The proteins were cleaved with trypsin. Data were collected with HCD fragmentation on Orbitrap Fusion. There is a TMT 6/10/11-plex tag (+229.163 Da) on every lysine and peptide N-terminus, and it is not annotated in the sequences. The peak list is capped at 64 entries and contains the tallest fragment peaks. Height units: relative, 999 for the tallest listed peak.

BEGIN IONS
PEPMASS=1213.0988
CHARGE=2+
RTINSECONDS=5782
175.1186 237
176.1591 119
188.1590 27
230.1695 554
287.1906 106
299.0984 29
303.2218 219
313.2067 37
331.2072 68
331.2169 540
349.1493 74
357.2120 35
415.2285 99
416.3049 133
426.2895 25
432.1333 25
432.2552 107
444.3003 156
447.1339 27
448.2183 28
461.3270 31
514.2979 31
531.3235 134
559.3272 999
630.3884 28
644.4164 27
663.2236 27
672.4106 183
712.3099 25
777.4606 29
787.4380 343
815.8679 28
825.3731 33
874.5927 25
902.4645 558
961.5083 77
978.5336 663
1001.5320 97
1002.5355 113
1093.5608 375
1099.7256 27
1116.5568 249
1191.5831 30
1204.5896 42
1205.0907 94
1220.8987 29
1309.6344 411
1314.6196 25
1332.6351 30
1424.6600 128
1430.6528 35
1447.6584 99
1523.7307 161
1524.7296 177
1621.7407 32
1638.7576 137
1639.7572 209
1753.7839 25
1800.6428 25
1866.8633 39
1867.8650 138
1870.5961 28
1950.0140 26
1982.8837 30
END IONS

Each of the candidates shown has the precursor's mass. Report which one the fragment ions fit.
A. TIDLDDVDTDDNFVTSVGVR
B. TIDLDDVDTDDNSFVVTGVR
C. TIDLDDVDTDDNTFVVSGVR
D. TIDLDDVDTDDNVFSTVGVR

B fits best. b and y ion matches: 20 for A, 24 for B, 20 for C and 21 for D.

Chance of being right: 99%
Peak labels:
175.1186 y(1)
331.2072 y(3)
432.2552 y(4)
531.3235 y(5)
630.3884 y(6)
777.4606 y(7)
978.5336 y(9)
1093.5608 y(10)
1309.6344 y(12)
1424.6600 y(13)
1523.7307 y(14)
1638.7576 y(15)
1753.7839 y(16)
1866.8633 y(17)
331.2169 b(1)
444.3003 b(2)
559.3272 b(3)
672.4106 b(4)
787.4380 b(5)
902.4645 b(6)
1001.5320 b(7)
1116.5568 b(8)
1332.6351 b(10)
1447.6584 b(11)
415.2285 y(4)-NH3
514.2979 y(5)-NH3
961.5083 y(9)-NH3
1621.7407 y(15)-NH3
426.2895 b(2)-H2O
1314.6196 b(10)-H2O
303.2218 a(1)
416.3049 a(2)
644.4164 a(4)
1204.5896 p-NH3(2+)
349.1493 NSF internal
357.2120 VVTG internal
432.1333 DDNS internal
447.1339 DTDD internal
448.2183 NSFV internal
230.1695 tag ion
1002.5355 b(7) M+1
1205.0907 p-NH3(2+) M+1
1524.7296 y(14) M+1
1639.7572 y(15) M+1